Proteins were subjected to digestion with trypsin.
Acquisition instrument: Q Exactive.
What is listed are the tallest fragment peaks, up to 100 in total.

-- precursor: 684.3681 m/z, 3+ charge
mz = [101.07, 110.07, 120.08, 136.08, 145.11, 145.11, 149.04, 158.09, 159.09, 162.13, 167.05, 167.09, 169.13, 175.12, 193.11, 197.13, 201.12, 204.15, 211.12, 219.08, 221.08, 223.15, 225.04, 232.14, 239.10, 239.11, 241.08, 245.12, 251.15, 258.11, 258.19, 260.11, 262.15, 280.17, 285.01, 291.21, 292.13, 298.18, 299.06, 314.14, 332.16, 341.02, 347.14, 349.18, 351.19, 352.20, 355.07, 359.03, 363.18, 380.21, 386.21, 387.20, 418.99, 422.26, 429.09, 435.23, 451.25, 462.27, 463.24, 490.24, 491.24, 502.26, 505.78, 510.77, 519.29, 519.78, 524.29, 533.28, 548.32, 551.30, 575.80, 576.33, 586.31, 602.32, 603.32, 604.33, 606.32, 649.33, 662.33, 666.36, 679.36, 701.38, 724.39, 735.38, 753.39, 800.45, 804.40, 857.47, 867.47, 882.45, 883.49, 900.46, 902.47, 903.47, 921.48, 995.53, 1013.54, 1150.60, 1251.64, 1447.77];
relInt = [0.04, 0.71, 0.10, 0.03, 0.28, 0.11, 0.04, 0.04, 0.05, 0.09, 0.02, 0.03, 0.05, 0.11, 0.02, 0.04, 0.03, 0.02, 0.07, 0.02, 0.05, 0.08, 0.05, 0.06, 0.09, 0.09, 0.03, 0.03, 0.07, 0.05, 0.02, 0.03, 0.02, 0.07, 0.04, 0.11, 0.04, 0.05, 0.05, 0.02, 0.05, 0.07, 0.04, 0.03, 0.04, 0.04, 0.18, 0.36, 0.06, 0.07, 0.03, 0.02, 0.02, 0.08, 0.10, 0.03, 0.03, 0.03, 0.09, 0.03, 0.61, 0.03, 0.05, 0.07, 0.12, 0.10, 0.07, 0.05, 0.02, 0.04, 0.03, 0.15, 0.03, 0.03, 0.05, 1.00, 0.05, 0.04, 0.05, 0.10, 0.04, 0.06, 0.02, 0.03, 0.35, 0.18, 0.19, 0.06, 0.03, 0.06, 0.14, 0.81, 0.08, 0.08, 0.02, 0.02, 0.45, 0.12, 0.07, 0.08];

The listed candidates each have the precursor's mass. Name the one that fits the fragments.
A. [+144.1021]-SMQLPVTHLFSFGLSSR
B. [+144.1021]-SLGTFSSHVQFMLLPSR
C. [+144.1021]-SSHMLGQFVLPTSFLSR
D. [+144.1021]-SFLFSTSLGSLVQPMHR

Best fit: A

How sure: confident
Fragment ions: 175.12 (y1+) | 262.15 (y2+) | 349.18 (y3+) | 462.27 (y4+) | 519.29 (y5+) | 666.36 (y6+) | 753.39 (y7+) | 900.46 (y8+) | 1013.54 (y9+) | 1150.60 (y10+) | 575.80 (y10++) | 1251.64 (y11+) | 1447.77 (y13+) | 724.39 (y13++) | 232.14 (b1+) | 363.18 (b2+) | 491.24 (b3+) | 604.33 (b4+) | 701.38 (b5+) | 800.45 (b6+) | 519.78 (b8++) | 158.09 (y1-NH3+) | 245.12 (y2-NH3+) | 332.16 (y3-NH3+) | 502.26 (y5-NH3+) | 649.33 (y6-NH3+) | 735.38 (y7-H2O+) | 882.45 (y8-H2O+) | 995.53 (y9-H2O+) | 586.31 (b4-H2O+) | 883.49 (b7-H2O+) | 510.77 (b8-H2O++) | 204.15 (a1+) | 463.24 (a3+) | 576.33 (a4+) | 169.13 (int. PV-CO) | 197.13 (int. PV) | 201.12 (int. VT) | 211.12 (int. TH-CO) | 223.15 (int. HL-CO) | 239.11 (int. TH) | 251.15 (int. HL) | 260.11 (int. MQ) | 280.17 (int. PVT-H2O) | 292.13 (int. SFG) | 298.18 (int. PVT) | 352.20 (int. THL) | 435.23 (int. PVTH) | 548.32 (int. PVTHL) | 101.07 (imm Q) | 110.07 (imm H) | 120.08 (imm F) | 145.11 (cleaved tag)